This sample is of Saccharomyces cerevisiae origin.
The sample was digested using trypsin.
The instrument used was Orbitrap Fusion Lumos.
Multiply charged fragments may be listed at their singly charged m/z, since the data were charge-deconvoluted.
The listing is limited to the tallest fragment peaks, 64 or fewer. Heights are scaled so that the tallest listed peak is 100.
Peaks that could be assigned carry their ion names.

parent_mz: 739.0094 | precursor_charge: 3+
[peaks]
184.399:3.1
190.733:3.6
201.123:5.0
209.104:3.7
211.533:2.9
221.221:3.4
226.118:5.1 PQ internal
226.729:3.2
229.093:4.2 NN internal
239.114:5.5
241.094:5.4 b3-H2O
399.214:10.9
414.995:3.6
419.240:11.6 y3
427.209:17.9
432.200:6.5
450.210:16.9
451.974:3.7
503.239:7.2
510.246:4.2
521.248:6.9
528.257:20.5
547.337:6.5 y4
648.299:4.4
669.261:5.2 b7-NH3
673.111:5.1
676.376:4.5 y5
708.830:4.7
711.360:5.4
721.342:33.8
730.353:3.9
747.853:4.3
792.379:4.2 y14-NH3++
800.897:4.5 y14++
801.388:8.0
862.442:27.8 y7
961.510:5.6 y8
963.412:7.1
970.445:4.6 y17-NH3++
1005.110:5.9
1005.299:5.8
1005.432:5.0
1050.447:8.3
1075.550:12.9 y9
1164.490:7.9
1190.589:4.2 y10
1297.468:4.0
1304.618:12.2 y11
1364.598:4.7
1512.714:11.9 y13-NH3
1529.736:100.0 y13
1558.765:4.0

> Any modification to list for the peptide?
No.

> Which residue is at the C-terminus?
Arginine, R.

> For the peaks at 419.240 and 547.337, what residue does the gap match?
The gap is 128.097, which matches lysine (K), residue mass 128.095.

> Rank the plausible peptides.
NGSQNNAPQNDNVGEEKPFR (high, 99%)

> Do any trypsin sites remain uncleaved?
The peptide contains none.

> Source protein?
Serine/threonine-protein kinase PKH3 (PKH3, Q03306), residues 710 to 729.

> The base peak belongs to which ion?
The ion y13 accounts for m/z 1529.736: the last 13 residues (PQNDNVGEEKPFR), charge 1+.

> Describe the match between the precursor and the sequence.
The theoretical value, m/z 739.0089, yields a relative error of +0.6 ppm.